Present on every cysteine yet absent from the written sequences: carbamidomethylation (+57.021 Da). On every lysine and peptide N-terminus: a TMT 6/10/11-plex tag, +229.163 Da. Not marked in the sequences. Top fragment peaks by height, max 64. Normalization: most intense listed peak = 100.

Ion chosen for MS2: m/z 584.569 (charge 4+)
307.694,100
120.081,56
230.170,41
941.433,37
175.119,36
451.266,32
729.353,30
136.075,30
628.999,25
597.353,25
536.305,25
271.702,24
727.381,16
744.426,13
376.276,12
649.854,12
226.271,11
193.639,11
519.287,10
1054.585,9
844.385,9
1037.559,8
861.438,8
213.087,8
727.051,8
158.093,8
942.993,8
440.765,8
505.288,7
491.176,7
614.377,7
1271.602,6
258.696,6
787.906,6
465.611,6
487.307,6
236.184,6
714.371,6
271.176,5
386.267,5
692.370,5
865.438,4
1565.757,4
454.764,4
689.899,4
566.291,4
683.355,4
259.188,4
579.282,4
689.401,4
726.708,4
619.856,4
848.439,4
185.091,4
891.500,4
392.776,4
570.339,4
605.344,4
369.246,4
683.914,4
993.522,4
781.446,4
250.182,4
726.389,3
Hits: {"RLDFFEKPDYDYLR": "very high, 99%"}
Modified residues: only the fixed ones
Monoisotopic mass: 2334.2414 Da
Labelled peaks:
307.694,100 <b3^2+>
120.081,56 <immonium F>
230.170,41 <tag ion>
941.433,37 <y7>
175.119,36 <y1>
451.266,32 <y3>
729.353,30 <y5>
136.075,30 <immonium Y>
628.999,25 <b11^3+>
597.353,25 <b3-NH3>
536.305,25 <b9^3+>
271.702,24 <unknown>
727.381,16 <unknown>
744.426,13 <b4-NH3>
376.276,12 <unknown>
649.854,12 <y8^2+>
226.271,11 <unknown>
193.639,11 <b1^2+>
519.287,10 <b6^2+>
1054.585,9 <unknown>
844.385,9 <y6>
1037.559,8 <b6>
861.438,8 <y11^2+>
213.087,8 <PD internal>
727.051,8 <unknown>
158.093,8 <y1-NH3>
942.993,8 <b11^2+>
440.765,8 <unknown>
505.288,7 <unknown>
491.176,7 <PDYD internal>
614.377,7 <b3>
1271.602,6 <unknown>
258.696,6 <unknown>
787.906,6 <y10^2+>
465.611,6 <b7^3+>
487.307,6 <EK internal>
236.184,6 <unknown>
714.371,6 <y9^2+>
271.176,5 <y2-NH3>
386.267,5 <b1>
692.370,5 <unknown>
865.438,4 <unknown>
1565.757,4 <unknown>
454.764,4 <b5^2+>
689.899,4 <b7-NH3^2+ 13C>
566.291,4 <y4>
683.355,4 <b12^3+>
259.188,4 <unknown>
579.282,4 <unknown>
689.401,4 <b7-NH3^2+>
726.708,4 <unknown>
619.856,4 <unknown>
848.439,4 <unknown>
185.091,4 <PD-CO internal>
891.500,4 <b5-NH3>
392.776,4 <unknown>
570.339,4 <unknown>
605.344,4 <unknown>
369.246,4 <unknown>
683.914,4 <unknown>
993.522,4 <unknown>
781.446,4 <FFEK internal>
250.182,4 <b2^2+>
726.389,3 <unknown>

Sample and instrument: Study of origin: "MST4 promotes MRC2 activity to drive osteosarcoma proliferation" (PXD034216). Source organism: Homo sapiens. Recorded for this sample: strain: SaOS-2; material: osteosarcoma cells; tmt mix: MST4 overexpression and empty vector control, three replicates each. Digestion: trypsin. Fragmentation: HCD; instrument: Orbitrap Fusion.